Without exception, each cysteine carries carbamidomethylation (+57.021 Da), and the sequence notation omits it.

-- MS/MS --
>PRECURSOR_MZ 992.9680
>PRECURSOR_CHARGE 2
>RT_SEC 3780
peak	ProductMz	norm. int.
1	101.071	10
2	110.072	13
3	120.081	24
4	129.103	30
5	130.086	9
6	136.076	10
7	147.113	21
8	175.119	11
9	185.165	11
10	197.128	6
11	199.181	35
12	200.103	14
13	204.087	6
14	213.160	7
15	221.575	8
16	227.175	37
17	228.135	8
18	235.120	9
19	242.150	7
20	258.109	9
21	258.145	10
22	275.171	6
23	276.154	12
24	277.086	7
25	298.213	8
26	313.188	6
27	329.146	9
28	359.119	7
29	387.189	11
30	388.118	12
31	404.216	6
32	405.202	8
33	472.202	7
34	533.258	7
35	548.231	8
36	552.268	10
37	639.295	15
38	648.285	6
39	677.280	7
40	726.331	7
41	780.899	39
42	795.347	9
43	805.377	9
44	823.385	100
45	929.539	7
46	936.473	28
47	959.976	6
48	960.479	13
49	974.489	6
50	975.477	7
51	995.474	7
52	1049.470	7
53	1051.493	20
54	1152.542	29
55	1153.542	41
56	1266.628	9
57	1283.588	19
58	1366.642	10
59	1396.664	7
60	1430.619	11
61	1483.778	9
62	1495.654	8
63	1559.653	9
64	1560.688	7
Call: ILAQEM(ox)MTDLPSSFEEK
Certainty: near certain, 98%
Alternative assignments: nothing close
Molecular formula: C85H137N19O31S2 | Mass error: +2.3 ppm | Share of listed intensity explained: 67% | Cleavages seen: 15 of 16 | Source protein: Sterol carrier protein 2 (SCP2, P22307) | Position in protein: 254-270 | Protein's organism: Homo sapiens | Measured neutral mass: 1983.921 Da | Residues the ladder does not order: none
Explained peaks: imm. Q 101.071, imm. F 120.081, y1-H2O 129.103, y1-NH3 130.086, y1 147.113, a2 199.181, internal-AQ 200.103, b2 227.175, internal-QE 258.109, y2-H2O 258.145, y2 276.154, internal-EM(ox) 277.086, b3 298.213, internal-LAQ 313.188, internal-AQE 329.146, y3-H2O 387.189, y3 405.202, y4 552.268, y5 639.295, internal-PSSFEE 677.280, y6 726.331, y7-H2O 805.377, y7 823.385, y8 936.473, b9 1049.470, y9 1051.493, y10 1152.542, y10 13C 1153.542, y11 1283.588, y12 1430.619, y13-CH4SO 1495.654, y13 1559.653

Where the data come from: This one is from Homo sapiens. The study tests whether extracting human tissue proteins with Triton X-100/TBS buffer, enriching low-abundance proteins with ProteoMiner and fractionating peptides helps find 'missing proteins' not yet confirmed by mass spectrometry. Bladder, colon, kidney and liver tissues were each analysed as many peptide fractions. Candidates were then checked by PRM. Sample conditions: material: liver tissue; method: LC-MS/MS, Q Exactive HF. The peptide ions were fragmented by HCD.